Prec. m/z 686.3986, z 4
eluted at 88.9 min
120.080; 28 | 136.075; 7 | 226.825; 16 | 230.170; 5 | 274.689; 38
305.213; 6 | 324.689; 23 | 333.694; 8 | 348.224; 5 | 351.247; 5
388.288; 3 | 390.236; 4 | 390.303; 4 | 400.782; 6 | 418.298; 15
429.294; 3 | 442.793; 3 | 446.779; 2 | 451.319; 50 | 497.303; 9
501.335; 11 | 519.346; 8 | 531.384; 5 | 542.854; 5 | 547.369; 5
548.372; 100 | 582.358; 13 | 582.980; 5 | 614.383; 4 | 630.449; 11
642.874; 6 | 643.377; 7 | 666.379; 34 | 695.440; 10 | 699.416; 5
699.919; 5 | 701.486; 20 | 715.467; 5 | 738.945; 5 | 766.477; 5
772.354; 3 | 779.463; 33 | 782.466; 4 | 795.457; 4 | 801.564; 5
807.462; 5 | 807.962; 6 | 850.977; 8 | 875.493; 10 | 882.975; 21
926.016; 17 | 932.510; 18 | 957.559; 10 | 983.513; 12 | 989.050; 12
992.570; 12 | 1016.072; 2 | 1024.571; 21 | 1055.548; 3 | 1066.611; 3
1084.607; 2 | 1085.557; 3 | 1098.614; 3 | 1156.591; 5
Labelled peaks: {"y(1)": 451.319, "y(2)": 548.372, "y(2)^2": 274.689, "y(3)": 695.440, "y(3)^2": 348.224, "y(4)": 766.477, "y(10)^2": 738.945, "y(13)^2": 875.493, "y(14)^2": 926.016, "b(1)": 418.298, "b(2)": 519.346, "b(3)": 666.379, "b(4)": 779.463, "b(13)^2": 882.975, "b(14)^2": 932.510, "b(15)^2": 989.050, "b(16)^2": 1024.571, "b(2)-H2O": 501.335, "b(4)-CH4SO": 715.467, "a(1)": 390.303, "immonium F": 120.080, "intact tag": 305.213}
Candidate: [TMTpro]-LTM[Oxidation]LLTGTDNIRDVIAFPK[TMTpro] [99%]
Mods: a TMTpro tag on the N-terminus, oxidation on M3 and a TMTpro tag on K19
Monoisotopic mass: 2741.5647 Da
Matched intensity: 62%
Bonds covered: 13 of 18
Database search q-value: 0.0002
Precursor neutral mass: 2741.565 Da
Order not fixed by the main ion series: G7-D9, N10-D13

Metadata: Cleavage enzyme: trypsin. Instrument = Orbitrap Fusion Lumos.